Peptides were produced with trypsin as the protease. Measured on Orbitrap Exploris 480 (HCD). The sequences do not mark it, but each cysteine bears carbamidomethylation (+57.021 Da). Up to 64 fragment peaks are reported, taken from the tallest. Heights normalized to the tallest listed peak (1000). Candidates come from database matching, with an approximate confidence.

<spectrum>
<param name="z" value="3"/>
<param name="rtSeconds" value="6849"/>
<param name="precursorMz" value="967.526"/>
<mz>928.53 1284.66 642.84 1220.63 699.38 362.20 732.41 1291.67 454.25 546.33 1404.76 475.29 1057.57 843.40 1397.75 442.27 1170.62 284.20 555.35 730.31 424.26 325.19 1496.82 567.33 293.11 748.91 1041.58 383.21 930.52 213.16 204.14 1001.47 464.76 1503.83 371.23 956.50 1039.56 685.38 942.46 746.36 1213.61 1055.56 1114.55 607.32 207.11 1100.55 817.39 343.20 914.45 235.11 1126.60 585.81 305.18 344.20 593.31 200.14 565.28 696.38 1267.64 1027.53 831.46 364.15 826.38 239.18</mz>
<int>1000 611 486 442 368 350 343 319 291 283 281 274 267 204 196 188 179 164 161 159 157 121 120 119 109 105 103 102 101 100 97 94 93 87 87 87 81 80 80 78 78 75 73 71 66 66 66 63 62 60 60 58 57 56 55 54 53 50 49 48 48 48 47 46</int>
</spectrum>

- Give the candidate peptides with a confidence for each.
  ALVSAIGDKWENIVLAYEPVWAIGTGK - 99%

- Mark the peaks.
  y2+ (204.14); int AY-CO (207.11); int LV (213.16); int AY (235.11); b3+ (284.20); int YE (293.11); y3+ (305.18); int AIGT (343.20); y4-H2O+ (344.20); y4+ (362.20); int AYE (364.15); b4+ (371.23); int PVW (383.21); b5-H2O+ (424.26); b5+ (442.27); int PVWA (454.25); y9++ (464.76); y5+ (475.29); y6+ (546.33); b6+ (555.35); int PVWAI (567.33); b11++ (585.81); b12++ (642.84); b13++ (699.38); y7+ (732.41); b14++ (748.91); y9+ (928.53); y10-H2O+ (1039.56); b10+ (1041.58); y10+ (1057.57); b11+ (1170.62); y11+ (1220.63); b12-NH3+ (1267.64); b12+ (1284.66); y12+ (1291.67); b13+ (1397.75); y13+ (1404.76); b14+ (1496.82); y14+ (1503.83)

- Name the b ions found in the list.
  b3, b4, b5, b6, b10, b11, b12, b13 and b14.

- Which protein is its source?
  Triosephosphate isomerase (Tpi, P82204), residues 148 to 174.

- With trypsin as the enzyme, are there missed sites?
  Yes: after K9 (1 in all).